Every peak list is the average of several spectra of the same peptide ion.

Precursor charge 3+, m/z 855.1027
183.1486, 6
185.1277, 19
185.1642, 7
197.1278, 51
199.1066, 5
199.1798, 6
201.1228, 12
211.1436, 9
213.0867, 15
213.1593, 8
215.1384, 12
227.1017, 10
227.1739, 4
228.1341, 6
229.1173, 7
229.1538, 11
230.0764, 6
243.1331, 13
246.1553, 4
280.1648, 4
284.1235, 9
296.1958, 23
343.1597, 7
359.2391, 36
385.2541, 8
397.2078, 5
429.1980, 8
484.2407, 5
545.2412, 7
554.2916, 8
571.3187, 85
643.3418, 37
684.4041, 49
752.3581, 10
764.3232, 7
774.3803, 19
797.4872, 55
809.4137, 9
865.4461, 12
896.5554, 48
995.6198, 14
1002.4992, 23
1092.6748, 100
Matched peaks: 246.16 [y2], 359.24 [y3], 571.32 [y5], 684.40 [y6], 797.49 [y7], 896.56 [y8], 995.62 [y9], 1092.67 [y10], 185.13 [b2], 429.20 [b4], 764.32 [b7], 554.29 [y5-NH3], 183.15 [int LP-CO], 185.16 [int VL-CO], 197.13 [int PV], 199.18 [int LL-CO], 201.12 [int DL-CO], 211.14 [int LP], 213.09 [int PD], 213.16 [int VL], 215.14 [int LE-CO], 227.17 [int LL], 228.13 [int NL], 229.12 [int DL], 230.08 [int DN], 243.13 [int LE], 296.20 [int PVV], 343.16 [int DNL], 397.21 [int PDLA]
Plausible peptides:
- ALEDMGFYCVDNLPVVLLPDLAR (prob. 0.99)
PTMs: none
Monoisotopic mass: 2562.2862 Da
Matched intensity: 79%
Bond coverage: 11 of 22
Protein match: RNase adapter protein RapZ (rapZ, P0A894)

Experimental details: Sample source (organism): Escherichia coli. The experiment used HCD for fragmentation.